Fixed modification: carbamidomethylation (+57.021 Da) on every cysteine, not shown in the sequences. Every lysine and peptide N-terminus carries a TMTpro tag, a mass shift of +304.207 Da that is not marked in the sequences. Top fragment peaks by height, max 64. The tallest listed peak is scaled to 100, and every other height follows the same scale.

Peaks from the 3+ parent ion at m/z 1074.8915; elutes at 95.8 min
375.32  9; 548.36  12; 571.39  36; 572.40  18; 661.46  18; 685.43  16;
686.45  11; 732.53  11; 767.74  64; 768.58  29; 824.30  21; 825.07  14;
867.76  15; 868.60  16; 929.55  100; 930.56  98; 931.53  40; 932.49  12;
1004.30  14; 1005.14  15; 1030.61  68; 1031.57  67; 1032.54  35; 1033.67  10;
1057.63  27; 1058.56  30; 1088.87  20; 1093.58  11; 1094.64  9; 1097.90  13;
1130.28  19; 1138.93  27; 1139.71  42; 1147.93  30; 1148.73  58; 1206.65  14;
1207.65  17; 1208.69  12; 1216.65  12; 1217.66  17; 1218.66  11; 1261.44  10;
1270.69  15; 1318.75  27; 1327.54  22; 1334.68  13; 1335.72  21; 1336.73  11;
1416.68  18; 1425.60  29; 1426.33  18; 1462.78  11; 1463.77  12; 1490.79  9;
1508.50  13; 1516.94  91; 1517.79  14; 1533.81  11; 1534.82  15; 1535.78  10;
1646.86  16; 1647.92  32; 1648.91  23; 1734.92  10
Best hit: SGVISDTELQ(deam)QALSNGTWTPFNPVTVR [50%]; else SGVISDTELQQ(deam)ALSNGTWTPFNPVTVR [25%]; else SGVISDTELQQALSN(deam)GTWTPFNPVTVR [10%]
Localization is not certain.
Source protein: Programmed cell death protein 6 (PDCD6, O75340); Position in protein: 40-66; Measured neutral mass: 3221.653 Da
Labelled peaks, taking the likeliest candidate: y3 = 375.32, y5 = 571.39, y6 = 685.43, y8 = 929.55, y9 = 1030.61, y10 = 1216.65, y20^2 = 1130.28, b3 = 548.36, b4 = 661.46, b8 = 1093.58, b9 = 1206.65, b10 = 1335.72, b11 = 1463.77, b11^2 = 732.53, b12 = 1534.82, b13 = 1647.92, b14 = 1734.92, b17^2 = 1004.30, b19^2 = 1147.93, y5 M+1 = 572.40, b8 M+1 = 1094.64, b10 M+1 = 1336.73, b12 M+1 = 1535.78, b13 M+1 = 1648.91

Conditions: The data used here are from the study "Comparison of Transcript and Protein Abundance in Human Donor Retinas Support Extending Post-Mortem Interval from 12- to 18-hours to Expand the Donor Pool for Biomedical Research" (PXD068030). Sample species: Homo sapiens. Conditions of this sample: material: retina (macular punch inferior to fovea); mixed in multiplex: post-mortem interval 12 h and 18 h, 7 donors; fraction: high pH fraction 27% acetonitrile. Protein cleavage by trypsin. Instrument: Orbitrap Eclipse; fragmentation: CID. The fragment scans are low resolution (about ±0.5 m/z).